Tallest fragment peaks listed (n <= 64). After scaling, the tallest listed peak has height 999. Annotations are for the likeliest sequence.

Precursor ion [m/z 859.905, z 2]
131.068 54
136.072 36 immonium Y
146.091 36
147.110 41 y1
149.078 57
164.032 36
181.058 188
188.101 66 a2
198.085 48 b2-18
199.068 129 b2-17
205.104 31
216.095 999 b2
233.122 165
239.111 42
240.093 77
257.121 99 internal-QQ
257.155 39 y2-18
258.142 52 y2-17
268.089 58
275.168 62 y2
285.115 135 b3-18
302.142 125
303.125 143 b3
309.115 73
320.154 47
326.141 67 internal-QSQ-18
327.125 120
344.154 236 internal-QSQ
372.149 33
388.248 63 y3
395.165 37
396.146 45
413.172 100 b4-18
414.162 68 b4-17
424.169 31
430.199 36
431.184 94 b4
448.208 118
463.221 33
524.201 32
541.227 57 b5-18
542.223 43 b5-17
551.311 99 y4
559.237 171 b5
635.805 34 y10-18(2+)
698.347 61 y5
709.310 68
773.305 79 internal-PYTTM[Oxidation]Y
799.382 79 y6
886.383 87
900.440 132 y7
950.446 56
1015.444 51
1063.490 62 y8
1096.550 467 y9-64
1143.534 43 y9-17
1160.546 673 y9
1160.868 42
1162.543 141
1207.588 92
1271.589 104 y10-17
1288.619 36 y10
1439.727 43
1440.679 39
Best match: SQSQQPYTTM[Oxidation]YLQK [firm, 99%]
Calculated monoisotopic mass: 1717.7981 Da
Backbone bonds with an ion: 12 of 13
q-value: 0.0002
Neutral mass: 1717.795 Da

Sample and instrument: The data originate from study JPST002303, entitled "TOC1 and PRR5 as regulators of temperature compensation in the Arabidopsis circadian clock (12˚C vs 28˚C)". Derived from Arabidopsis thaliana. enzyme=trypsin. MS2 spectra: HCD, acquired on Orbitrap Exploris 480.